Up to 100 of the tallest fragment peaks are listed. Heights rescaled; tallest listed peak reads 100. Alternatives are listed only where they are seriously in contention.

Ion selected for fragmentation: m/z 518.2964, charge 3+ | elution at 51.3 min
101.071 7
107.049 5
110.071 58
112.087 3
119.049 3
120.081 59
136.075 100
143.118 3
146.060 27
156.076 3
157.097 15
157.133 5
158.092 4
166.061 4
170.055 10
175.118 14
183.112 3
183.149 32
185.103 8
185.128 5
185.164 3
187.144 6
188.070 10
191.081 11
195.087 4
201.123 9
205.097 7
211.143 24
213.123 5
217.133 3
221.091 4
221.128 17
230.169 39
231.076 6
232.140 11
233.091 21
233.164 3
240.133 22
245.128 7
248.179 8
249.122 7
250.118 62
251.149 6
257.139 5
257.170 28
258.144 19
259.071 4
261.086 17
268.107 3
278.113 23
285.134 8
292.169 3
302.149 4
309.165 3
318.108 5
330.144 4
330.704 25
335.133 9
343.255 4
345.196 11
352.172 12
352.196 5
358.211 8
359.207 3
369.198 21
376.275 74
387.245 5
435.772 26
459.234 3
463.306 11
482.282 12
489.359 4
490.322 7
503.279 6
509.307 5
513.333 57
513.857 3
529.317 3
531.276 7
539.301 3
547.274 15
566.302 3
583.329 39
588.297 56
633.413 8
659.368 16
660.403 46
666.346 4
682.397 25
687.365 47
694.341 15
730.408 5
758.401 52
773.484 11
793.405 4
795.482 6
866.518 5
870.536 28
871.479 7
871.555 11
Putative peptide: (tmt)-DWGVALVTLHGR, probability 0.99
PTMs: a TMT 6/10/11-plex tag on the N-terminus
Calculated mass: 1551.8725 Da
Precursor mass error: -3.3 ppm
Share of listed intensity explained: 31%
Bond coverage: 11 of 11
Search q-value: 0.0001
Measured neutral mass: 1551.867 Da
Residues the ladder does not order: none
Fragment annotation: 175.118 y1; 232.140 y2; 369.198 y3; 185.103 y3++; 482.282 y4; 583.329 y5; 292.169 y5++; 682.397 y6; 795.482 y7; 866.518 y8; 345.196 b1; 531.276 b2; 588.297 b3; 687.365 b4; 758.401 b5; 871.479 b6; 158.092 y1-NH3; 352.172 y3-NH3; 566.302 y5-NH3; 503.279 a2; 659.368 a4; 730.408 a5; 352.196 internal TLH; 110.071 imm H; 112.087 imm R-NH3; 230.169 intact tag

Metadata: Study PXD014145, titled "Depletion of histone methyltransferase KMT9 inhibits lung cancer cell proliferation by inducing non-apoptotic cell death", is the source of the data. The sample originates from Homo sapiens. The peptides result from digestion with trypsin. MS/MS on Q Exactive, fragmentation by HCD.